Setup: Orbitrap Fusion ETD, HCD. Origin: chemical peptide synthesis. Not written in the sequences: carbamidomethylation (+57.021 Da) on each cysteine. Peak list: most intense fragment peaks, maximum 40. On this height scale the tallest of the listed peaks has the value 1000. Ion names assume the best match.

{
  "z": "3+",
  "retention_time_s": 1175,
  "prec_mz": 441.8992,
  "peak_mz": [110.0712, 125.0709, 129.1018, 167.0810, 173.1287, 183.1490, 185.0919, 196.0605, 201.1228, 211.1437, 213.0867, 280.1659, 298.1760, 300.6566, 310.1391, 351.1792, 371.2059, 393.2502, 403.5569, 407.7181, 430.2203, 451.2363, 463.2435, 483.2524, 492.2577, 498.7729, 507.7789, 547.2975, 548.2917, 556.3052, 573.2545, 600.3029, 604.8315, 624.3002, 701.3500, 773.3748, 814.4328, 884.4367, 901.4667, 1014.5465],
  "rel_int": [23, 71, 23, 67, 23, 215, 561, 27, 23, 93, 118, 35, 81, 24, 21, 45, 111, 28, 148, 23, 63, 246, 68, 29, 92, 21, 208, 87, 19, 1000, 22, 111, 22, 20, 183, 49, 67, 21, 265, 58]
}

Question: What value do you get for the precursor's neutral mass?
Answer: The expression (m/z − 1.00728) × 3 evaluates to 1322.676 Da.

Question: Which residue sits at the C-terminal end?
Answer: Residue: lysine (K).

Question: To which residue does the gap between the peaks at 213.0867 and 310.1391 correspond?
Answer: Gap of 97.0524 observed, consistent with residue mass 97.0528 for proline (P).

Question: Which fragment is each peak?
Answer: 556.3052 y9++, 185.0919 a2, 901.4667 y7, 451.2363 y7++, 183.1490 PL-CO internal, 507.7789 y8++, 701.3500 y5, 403.5569 y10+++, 213.0867 b2, 600.3029 y4, 371.2059 y9+++, 211.1437 PL internal, 547.2975 y9-H2O++, 298.1760 PLS internal, 463.2435 y3, 814.4328 y6, 1014.5465 y8, 351.1792 y5++, 280.1659 PLS-H2O internal, 300.6566 y4++, 110.0712 immonium H, 201.1228 LS internal, 129.1018 y1-H2O, 407.7181 y6++, 173.1287 LS-CO internal, 604.8315 y10++, 310.1391 b3, 884.4367 y7-NH3, 498.7729 y8-H2O++

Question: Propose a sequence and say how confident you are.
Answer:
* DPPLSITHCRK - 99%